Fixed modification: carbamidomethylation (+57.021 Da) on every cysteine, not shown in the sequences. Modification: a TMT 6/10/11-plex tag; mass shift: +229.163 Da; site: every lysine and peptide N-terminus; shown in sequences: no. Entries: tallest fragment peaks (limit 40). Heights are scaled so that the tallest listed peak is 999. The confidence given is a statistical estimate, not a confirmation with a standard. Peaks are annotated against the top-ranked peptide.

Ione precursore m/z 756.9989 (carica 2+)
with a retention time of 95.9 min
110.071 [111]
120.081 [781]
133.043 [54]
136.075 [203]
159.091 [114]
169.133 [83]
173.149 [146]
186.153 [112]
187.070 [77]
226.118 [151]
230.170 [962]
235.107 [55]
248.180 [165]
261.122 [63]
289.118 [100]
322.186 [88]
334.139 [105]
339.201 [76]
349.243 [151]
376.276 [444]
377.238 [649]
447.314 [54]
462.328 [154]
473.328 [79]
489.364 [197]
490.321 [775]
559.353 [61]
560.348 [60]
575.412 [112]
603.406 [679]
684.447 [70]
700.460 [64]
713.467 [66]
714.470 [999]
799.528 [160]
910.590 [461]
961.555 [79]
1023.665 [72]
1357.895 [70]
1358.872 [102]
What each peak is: y1 +K 376.276, y2 +L 489.364, y4 +PQ 714.470, y6 +PV 910.590, y7 +L 1023.665, b1 +F 377.238, b2 +L 490.321, b3 +L 603.406, b4 +P 700.460, b5 +V 799.528, a1 349.243, a2 462.328, a3 575.412, int. PQ 226.118, int. PQL 339.201, imm F 120.081, cleaved tag 230.170
Ranked matches:
* FLLPVPQLK	99%
Mods: only the fixed ones | Monoisotopic mass: 1511.9845 Da | Precursor mass error: -0.8 ppm | Backbone bonds with an ion: 7 of 8 | Source protein: Leucine rich alpha-2-glycoprotein 1 (LRG1, A0AAA9TBW3) | Residues: 123-131 | Organism: Bos taurus | Measured neutral mass: 1511.983 Da

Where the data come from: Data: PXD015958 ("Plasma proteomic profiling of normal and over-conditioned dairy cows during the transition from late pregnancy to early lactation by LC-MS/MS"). Taxonomy: Bos taurus. Recorded for this sample: strain: Holstein; material: blood plasma. The proteins were cleaved with trypsin. The instrument used was Q Exactive Plus.